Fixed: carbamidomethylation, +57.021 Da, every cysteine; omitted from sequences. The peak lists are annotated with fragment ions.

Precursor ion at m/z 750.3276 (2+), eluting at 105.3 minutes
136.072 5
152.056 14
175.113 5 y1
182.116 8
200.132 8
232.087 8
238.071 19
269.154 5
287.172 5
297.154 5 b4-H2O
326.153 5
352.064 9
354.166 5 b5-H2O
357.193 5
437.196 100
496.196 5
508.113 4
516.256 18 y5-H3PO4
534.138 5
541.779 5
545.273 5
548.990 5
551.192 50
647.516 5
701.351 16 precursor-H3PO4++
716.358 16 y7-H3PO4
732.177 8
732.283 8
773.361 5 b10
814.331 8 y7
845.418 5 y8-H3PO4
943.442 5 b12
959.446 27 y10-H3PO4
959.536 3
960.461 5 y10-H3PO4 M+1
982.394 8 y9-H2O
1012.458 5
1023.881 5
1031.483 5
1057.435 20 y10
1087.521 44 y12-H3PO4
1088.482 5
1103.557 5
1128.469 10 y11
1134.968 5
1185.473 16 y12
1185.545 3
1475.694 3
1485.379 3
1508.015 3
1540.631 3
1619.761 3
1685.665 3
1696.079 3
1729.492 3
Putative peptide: GASVGAGGESLGQSS(+79.97)R
Assignment confidence: about even, 50%
Could also be: GASVGAGGESLGQS(+79.97)SR (about even, 45%)
Localization is not certain.

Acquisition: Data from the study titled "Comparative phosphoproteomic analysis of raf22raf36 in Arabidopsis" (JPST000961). The sample is from Arabidopsis thaliana. The peptides come from proteins digested with trypsin. The data come from TripleTOF 5600.